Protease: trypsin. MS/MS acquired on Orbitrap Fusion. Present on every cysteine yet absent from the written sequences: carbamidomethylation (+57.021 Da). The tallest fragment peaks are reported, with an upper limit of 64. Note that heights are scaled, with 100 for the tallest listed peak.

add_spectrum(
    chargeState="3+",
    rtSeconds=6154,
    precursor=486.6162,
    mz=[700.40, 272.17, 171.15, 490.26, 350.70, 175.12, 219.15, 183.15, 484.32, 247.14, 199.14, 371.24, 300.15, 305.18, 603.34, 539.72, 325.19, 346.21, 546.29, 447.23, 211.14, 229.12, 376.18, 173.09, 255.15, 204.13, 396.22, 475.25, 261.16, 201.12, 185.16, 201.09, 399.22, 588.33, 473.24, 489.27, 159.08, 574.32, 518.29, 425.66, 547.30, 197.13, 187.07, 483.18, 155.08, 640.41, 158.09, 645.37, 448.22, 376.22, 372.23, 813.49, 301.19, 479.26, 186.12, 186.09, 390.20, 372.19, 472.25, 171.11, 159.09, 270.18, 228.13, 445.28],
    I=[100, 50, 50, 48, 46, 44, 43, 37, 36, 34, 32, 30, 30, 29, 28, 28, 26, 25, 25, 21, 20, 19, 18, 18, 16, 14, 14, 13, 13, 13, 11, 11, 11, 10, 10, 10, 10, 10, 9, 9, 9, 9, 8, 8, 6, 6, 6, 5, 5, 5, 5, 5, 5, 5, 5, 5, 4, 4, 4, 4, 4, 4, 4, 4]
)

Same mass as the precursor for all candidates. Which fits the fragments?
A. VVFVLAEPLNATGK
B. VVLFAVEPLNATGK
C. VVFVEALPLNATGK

Option C, VVFVEALPLNATGK. b and y ions matched in the spectrum: 10 for A, 8 for B and 13 for C.

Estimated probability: 0.99
Explained peaks:
mz,ion
700.40,y7
171.15,a2
490.26,y5
350.70,y7++
199.14,b2
300.15,int VEA
305.18,y3
603.34,y6
325.19,int PLN
346.21,b3
447.23,int FVEA
204.13,y2
396.22,int PLNA
475.25,int VFVE
473.24,y5-NH3
574.32,b5
645.37,b6
376.22,y4
813.49,y8
186.12,y2-H2O
472.25,y5-H2O
445.28,b4